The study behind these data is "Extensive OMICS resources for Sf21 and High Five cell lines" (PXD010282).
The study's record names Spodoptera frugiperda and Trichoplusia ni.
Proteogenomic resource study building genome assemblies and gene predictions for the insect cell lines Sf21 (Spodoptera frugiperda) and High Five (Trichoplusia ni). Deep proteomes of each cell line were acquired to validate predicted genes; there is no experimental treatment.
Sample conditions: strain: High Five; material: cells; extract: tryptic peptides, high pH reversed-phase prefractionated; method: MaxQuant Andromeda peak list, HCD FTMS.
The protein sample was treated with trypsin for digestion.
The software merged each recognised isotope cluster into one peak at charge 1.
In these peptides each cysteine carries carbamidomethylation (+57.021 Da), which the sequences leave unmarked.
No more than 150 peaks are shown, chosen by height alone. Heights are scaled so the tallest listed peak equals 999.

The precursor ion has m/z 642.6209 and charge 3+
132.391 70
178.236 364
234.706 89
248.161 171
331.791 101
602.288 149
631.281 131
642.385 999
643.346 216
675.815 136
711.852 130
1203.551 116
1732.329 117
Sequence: QSSDSAFSNHTDSSNLTK (confidence 60%)
Ion assignments: 248.161 (y2), 602.288 (y11^2+), 675.815 (y12^2+), 1203.551 (y11)